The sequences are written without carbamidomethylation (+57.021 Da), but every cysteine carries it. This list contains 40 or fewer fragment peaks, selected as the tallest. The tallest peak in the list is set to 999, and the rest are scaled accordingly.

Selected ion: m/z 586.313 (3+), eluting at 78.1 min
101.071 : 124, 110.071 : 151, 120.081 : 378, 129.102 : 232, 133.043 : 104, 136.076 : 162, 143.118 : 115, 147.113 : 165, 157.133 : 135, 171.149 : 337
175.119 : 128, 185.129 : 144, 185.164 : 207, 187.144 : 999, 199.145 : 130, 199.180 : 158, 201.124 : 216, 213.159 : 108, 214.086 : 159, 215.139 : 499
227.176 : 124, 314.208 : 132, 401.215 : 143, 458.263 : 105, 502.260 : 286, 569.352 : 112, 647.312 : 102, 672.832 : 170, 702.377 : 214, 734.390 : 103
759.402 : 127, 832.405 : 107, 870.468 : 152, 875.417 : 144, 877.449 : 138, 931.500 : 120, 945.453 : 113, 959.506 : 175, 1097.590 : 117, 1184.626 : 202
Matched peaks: 110.071 is imm. H; 129.102 is y1-H2O; 133.043 is imm. C(cam); 147.113 is y1; 187.144 is a2; 215.139 is b2; 314.208 is b3; 672.832 is y13^2; 870.468 is y8; 1097.590 is y11; 1184.626 is y12
Likeliest peptide: TIVVCSGGLDSVTLAHK
ID confidence: 99%
PTMs: only the fixed ones
Formula: C75H129N21O25S
Backbone bonds with an ion: 7 of 16
Measured neutral mass: 1755.917 Da
Order taken from the database: T1-I2, G7-L9, D10-H16

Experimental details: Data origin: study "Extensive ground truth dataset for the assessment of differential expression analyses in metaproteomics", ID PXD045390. Proteins were proteolysed with trypsin. Acquired on Orbitrap Exploris 480 with HCD.